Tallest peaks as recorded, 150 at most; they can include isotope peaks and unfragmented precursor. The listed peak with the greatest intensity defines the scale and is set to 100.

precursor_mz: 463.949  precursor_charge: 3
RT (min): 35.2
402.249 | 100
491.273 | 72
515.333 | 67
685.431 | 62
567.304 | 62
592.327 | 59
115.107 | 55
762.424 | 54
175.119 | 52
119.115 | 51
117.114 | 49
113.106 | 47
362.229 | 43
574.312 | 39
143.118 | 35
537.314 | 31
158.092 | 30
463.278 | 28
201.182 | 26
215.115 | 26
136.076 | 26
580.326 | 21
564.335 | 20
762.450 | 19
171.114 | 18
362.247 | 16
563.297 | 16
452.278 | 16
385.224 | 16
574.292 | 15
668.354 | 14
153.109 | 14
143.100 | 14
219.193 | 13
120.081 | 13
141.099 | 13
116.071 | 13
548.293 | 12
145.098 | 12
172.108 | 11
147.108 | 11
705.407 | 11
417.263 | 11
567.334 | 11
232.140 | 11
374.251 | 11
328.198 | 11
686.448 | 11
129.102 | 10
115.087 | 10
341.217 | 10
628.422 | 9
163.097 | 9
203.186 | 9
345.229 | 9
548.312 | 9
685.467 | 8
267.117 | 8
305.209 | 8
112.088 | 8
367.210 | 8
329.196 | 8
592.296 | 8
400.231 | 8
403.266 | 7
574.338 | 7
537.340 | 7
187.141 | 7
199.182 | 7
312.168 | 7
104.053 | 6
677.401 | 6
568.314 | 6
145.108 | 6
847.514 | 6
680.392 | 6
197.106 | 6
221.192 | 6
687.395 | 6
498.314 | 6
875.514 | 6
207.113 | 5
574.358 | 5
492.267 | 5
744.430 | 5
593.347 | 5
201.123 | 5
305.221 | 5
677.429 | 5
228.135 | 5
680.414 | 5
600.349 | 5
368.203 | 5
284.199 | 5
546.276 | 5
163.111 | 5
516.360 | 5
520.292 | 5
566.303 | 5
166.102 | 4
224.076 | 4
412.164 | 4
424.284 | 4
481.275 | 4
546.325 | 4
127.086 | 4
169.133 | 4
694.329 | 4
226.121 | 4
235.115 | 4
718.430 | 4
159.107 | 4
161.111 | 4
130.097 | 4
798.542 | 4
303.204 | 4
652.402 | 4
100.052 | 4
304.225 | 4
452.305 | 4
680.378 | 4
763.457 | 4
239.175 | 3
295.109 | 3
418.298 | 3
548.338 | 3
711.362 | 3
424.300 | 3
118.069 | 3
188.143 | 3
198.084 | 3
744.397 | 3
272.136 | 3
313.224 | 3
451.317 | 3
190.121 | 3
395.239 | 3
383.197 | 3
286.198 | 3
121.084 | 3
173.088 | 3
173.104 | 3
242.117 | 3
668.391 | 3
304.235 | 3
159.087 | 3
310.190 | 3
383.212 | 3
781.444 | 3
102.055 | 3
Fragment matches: 175.119: y1, 232.140: y2, 345.229: y3, 402.249: y4, 515.333: y5, 628.422: y6, 685.431: y7, 362.229: b1, 491.273: b2, 592.327: b3, 705.407: b4, 762.424: b5, 875.514: b6, 158.092: y1-17, 215.115: y2-17, 328.198: y3-17, 385.224: y4-17, 574.312: b3-18, 687.395: b4-18, 744.430: b5-18, 564.335: a3, 847.514: a6, 143.118: internal LG-28, 171.114: internal LG, 228.135: internal GLG, 284.199: internal LGI, 341.217: internal GIIG, 102.055: imm(E), 112.088: imm(R-17), 113.106: tag reporter, 115.107: tag reporter, 117.114: tag reporter, 119.115: tag reporter
Match: (+304.21)-GETLGIIGLGR - firm, 99%
Formula: C54[13C]7H108N17[15N]O18
Intensity explained: 53%
Cleavages seen: 10 of 10
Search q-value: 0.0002
Taxon: Felis catus

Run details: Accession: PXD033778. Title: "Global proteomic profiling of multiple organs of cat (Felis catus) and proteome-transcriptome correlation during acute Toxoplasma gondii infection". The sample analysed here came from Felis catus. Sample details: time: 7 days post-infection. The protease used was trypsin. Acquisition was done on TripleTOF 5600.